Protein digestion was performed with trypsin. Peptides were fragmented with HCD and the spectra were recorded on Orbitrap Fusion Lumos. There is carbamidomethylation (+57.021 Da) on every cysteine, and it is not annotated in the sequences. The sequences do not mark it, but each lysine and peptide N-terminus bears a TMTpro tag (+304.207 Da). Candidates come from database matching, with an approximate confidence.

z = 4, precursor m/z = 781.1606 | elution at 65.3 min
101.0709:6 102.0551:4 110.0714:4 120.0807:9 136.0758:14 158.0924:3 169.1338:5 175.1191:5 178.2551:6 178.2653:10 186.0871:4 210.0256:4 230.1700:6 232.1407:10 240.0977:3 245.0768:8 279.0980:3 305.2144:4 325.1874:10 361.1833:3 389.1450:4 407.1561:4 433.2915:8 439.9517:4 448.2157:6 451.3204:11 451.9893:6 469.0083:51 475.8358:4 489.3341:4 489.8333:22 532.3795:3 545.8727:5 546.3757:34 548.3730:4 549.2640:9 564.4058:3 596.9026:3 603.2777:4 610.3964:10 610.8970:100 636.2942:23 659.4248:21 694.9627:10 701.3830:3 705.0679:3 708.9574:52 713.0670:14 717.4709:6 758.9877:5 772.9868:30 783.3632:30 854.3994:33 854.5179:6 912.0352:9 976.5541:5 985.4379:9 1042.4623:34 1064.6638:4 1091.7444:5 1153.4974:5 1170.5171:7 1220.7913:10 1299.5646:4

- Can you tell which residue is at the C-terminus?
  R (arginine).

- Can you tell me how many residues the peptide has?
  The peptide is 22 residues long.

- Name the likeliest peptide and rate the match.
  KQLIEPVQYDEQGMAFSTSEGR, probability 99%

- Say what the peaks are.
  175.1191 is y1 | 232.1407 is y2 | 361.1833 is y3 | 448.2157 is y4 | 549.2640 is y5 | 636.2942 is y6 | 783.3632 is y7 | 854.3994 is y8 | 985.4379 is y9 | 1042.4623 is y10 | 1170.5171 is y11 | 1299.5646 is y12 | 433.2915 is b2++ | 489.8333 is b3++ | 1091.7444 is b4 | 546.3757 is b4++ | 1220.7913 is b5 | 610.8970 is b5++ | 659.4248 is b6++ | 708.9574 is b7++ | 772.9868 is b8++ | 854.5179 is b9++ | 912.0352 is b10++ | 976.5541 is b11++ | 158.0924 is y1-NH3 | 1153.4974 is y11-NH3 | 186.0871 is internal-QG | 245.0768 is internal-DE | 279.0980 is internal-YD | 325.1874 is internal-PVQ | 407.1561 is internal-QYD | 603.2777 is internal-PVQYD | 101.0709 is Imm-Q | 102.0551 is Imm-E | 120.0807 is Imm-F | 136.0758 is Imm-Y | 305.2144 is tag ion

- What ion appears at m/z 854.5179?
  For m/z 854.5179, the assignment is b9++: the first 9 residues (KQLIEPVQY), charge 2+.